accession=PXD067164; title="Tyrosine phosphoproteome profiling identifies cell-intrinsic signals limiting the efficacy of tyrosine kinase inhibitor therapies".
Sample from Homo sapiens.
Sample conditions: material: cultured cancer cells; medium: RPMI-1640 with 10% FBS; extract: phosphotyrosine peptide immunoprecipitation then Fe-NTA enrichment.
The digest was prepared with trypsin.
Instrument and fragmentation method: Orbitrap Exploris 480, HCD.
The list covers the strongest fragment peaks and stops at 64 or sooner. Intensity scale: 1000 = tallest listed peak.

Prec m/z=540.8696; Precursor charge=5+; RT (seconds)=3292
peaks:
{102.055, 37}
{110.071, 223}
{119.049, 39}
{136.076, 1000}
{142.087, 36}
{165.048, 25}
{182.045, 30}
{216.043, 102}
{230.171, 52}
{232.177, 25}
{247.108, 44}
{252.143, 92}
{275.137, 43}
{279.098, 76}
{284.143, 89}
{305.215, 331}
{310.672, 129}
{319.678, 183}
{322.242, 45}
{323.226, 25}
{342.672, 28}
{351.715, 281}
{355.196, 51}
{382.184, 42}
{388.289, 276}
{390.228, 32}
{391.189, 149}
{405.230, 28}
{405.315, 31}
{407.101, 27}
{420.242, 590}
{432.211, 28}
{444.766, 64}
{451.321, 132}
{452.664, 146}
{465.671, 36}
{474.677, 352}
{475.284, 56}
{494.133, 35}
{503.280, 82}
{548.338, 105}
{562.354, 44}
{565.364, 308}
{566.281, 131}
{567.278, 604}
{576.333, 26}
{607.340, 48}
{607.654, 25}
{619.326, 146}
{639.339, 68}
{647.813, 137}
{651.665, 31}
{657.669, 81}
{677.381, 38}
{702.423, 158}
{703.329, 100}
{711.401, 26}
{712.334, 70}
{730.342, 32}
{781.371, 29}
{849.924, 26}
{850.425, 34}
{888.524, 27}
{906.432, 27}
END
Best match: (+304.21)-DM(+15.99)YDK(+304.21)EYY(+79.97)SVHNK(+304.21)
Estimated probability: 90%
Competing matches: (+304.21)-DM(+15.99)YDK(+304.21)EY(+79.97)YSVHNK(+304.21) (prob. 5%)
Mods: a TMTpro tag on the N-terminus, oxidation on M2, a TMTpro tag on K5, phosphorylation on Y8 and a TMTpro tag on K13
Elemental formula: C99[13C]21H182N21[15N]6O38PS
Calculated monoisotopic mass: 2699.3124 Da
Backbone bonds with an ion: 11 of 12
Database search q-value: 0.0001
Protein match: Hepatocyte growth factor receptor (MET, P08581)
Location: 1228-1240
Organism: Homo sapiens
Observed mass: 2699.312 Da
Order taken from the database: S9-V10
Peak labels under the best match:
102.055,Imm-E
110.071,Imm-H
136.076,Imm-Y
216.043,Imm-Y(ph)
279.098,YD internal
305.215,cleaved tag
351.715,y3++
407.101,YY(+79.97) internal
420.242,b1
432.211,y7+++
444.766,y5++
451.321,y1
494.133,YY(+79.97)S internal
503.280,b2-CH4SO
548.338,y2-NH3
562.354,K(+304.21)E internal
565.364,y2
566.281,y6++
567.278,b2
619.326,y9+++
639.339,b5++
647.813,y7++
657.669,y10+++
677.381,DK(+304.21)E internal
702.423,y3
703.329,y8-H2O++
711.401,YDK(+304.21) internal
712.334,y8++
730.342,b3
781.371,b4-CH4SO
888.524,y5